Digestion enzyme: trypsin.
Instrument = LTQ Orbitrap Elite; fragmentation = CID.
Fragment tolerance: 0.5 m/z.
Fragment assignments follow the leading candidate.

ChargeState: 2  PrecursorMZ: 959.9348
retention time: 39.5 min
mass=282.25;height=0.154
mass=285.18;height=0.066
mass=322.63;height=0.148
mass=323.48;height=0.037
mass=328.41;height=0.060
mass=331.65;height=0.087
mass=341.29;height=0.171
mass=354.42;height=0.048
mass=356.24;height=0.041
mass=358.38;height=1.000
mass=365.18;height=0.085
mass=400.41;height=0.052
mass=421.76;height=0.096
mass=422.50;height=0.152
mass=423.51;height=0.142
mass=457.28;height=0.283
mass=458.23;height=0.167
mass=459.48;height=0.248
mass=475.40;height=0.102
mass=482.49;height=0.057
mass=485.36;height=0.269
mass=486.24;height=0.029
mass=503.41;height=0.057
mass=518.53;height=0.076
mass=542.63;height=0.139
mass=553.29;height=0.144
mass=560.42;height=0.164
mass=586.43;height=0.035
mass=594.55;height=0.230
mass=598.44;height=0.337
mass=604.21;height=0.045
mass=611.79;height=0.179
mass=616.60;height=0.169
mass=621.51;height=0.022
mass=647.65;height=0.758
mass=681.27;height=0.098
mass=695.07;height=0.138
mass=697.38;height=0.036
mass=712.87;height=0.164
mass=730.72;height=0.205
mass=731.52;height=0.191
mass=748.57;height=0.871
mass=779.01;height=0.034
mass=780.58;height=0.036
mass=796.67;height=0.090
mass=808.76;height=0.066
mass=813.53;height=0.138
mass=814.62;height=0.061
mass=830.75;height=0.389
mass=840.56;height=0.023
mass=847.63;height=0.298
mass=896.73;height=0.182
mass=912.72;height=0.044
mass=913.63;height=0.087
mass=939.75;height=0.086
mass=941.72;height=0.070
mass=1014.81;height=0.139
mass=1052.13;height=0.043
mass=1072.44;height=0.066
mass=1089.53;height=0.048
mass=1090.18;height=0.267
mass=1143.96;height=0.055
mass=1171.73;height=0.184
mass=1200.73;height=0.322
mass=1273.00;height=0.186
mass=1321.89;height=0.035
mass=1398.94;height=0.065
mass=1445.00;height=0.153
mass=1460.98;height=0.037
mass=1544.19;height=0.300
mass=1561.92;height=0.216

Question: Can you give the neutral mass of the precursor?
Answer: 1917.855 Da, calculated as (m/z − 1.00728) × 2.

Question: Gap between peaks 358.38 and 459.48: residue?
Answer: Gap: 101.10 | Match: threonine (T) | Residue mass: 101.05

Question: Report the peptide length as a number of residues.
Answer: 17 amino acid residues.

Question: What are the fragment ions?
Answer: 328.41 = b(3)-H2O, 358.38 = y(3), 457.28 = b(4)-H2O, 459.48 = y(4), 475.40 = b(4), 560.42 = y(5), 647.65 = y(6), 748.57 = y(7), 813.53 = b(7)-NH3, 814.62 = b(7)-NH3 M+1, 847.63 = y(8), 1171.73 = b(10), 1445.00 = y(13), 1460.98 = b(13), 1561.92 = b(14)

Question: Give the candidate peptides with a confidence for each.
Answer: [-17.0265]-QM[+15.9949]SEPEEELVTSTTPNK
Assignment confidence: 0.99
Alternatives: none in contention

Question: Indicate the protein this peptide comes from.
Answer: Sperm equatorial segment protein 1 (Spesp1, Q9D5A0), residues 173 to 189.

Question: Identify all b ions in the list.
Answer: b4, b10, b13 and b14.

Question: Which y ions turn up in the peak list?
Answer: y3, y4, y5, y6, y7, y8 and y13.

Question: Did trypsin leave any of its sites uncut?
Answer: No missed sites.